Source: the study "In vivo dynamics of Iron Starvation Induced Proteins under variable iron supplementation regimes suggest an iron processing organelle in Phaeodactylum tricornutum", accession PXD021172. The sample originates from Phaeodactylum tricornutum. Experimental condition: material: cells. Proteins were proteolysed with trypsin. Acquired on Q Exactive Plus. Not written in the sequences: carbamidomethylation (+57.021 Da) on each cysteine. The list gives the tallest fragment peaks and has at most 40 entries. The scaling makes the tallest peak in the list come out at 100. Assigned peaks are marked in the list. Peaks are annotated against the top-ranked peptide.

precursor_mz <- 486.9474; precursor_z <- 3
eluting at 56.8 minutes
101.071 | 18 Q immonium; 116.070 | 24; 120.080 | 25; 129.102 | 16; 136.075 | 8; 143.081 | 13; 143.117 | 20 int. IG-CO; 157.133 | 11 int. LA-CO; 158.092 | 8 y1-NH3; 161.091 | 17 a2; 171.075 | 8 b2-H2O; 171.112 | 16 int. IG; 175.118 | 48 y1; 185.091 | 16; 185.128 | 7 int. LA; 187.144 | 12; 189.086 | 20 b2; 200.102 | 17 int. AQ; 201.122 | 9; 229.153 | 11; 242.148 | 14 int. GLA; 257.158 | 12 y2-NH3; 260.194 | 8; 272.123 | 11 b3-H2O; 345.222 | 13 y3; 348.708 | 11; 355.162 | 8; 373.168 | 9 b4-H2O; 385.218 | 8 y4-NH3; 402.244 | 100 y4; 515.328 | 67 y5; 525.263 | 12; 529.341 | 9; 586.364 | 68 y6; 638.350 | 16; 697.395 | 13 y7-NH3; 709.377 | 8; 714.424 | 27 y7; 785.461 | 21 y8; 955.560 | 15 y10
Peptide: STTTIGLAQALGAVR
Probability: 0.99
Chemical formula: C62H111N19O21 | Theoretical neutral mass: 1457.8202 Da | Mass error: +0.1 ppm | Explained intensity: 74% | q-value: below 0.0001 | Source protein: formate--tetrahydrofolate ligase (FTHFS, B7G9X0) | Protein positions: 103-117 | Precursor neutral mass: 1457.820 Da | Residues whose order the peaks leave open: S1-T2, T3-I5, G6-L7, A13-V14